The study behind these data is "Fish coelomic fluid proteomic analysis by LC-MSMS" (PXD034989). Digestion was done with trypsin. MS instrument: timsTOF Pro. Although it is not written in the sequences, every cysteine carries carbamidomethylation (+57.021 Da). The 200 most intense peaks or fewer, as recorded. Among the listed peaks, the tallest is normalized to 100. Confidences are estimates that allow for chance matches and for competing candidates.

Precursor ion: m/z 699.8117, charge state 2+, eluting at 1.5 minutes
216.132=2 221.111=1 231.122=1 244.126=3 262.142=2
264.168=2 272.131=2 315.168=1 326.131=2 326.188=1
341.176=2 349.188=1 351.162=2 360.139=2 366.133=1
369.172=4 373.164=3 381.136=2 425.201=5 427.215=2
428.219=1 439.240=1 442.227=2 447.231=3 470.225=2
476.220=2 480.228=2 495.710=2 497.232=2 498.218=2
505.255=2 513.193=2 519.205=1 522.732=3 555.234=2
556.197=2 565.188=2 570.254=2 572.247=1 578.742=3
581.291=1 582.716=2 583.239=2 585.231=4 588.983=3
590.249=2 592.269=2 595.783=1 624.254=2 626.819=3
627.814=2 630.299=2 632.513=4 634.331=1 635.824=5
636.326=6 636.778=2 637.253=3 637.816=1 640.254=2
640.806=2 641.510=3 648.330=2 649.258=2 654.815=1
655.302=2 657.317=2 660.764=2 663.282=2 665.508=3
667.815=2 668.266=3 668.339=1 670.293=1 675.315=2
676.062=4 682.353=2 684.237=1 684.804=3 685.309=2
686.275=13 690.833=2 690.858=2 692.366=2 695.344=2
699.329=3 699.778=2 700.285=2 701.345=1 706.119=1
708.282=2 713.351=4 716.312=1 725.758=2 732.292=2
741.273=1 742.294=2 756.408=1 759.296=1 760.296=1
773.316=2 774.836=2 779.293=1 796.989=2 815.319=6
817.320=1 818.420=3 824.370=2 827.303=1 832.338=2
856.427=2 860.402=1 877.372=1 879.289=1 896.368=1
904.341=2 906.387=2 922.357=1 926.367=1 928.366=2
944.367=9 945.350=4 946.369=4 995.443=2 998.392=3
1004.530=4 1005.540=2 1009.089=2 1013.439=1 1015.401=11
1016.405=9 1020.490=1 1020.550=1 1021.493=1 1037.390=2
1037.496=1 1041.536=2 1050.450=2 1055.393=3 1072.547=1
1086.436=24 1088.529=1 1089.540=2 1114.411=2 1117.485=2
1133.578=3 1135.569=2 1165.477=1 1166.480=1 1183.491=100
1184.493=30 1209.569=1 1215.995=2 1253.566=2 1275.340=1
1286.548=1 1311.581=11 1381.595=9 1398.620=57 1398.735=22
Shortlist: {"SKPAAEETCYDK": "near certain"}
Modifications: only the fixed ones
Formula: C58H91N15O23S
Calculated monoisotopic mass: 1397.6133 Da
Precursor error: -3.2 ppm
Matched intensity: 51%
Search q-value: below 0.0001
Observed mass: 1397.609 Da
Annotated peaks: 216.132 (b2) | 244.126 (y2-H2O) | 262.142 (y2) | 360.139 (int EET) | 369.172 (int PAAE) | 425.201 (y3) | 498.218 (int PAAEE) | 583.239 (y10-H2O++) | 585.231 (y4) | 668.266 (y5-H2O) | 686.275 (y5) | 713.351 (b7) | 815.319 (y6) | 944.367 (y7) | 1015.401 (y8) | 1016.405 (y8 M+1) | 1086.436 (y9) | 1165.477 (y10-H2O) | 1166.480 (y10-H2O M+1) | 1183.491 (y10) | 1184.493 (y10 M+1) | 1311.581 (y11) | 1398.620 (precursor)